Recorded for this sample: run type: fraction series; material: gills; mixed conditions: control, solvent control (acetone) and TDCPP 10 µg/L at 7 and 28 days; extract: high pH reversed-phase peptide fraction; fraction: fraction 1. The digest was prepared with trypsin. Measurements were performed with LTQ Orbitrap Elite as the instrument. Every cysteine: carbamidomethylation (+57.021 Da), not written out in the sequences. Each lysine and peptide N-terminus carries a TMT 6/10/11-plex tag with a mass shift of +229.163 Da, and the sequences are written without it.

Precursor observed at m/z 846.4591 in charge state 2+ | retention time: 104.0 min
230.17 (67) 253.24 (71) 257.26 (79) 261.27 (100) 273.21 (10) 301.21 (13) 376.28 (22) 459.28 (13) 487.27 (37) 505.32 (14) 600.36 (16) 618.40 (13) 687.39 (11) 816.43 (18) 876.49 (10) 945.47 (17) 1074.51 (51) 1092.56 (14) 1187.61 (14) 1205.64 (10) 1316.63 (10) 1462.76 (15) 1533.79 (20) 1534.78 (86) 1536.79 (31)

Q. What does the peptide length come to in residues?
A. Peptide length = 11 residues.

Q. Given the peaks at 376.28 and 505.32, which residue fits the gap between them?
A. Spacing 129.04 -> glutamate (E), residue mass 129.04.

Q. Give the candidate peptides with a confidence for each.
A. AGELSEEEIEK
Posterior probability: 99%
Other contenders: none found

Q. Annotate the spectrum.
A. y(1) 376.28; y(2) 505.32; y(3) 618.40; y(5) 876.49; y(7) 1092.56; y(8) 1205.64; b(1) 301.21; b(3) 487.27; b(4) 600.36; b(5) 687.39; b(6) 816.43; b(7) 945.47; b(8) 1074.51; b(9) 1187.61; b(10) 1316.63; a(1) 273.21; a(3) 459.28; intact tag 230.17

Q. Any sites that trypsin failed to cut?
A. None were missed.

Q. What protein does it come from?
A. Small ribosomal subunit protein uS13 (MGAL_10B015393, A0A8B6G0N3), residues 56 to 66.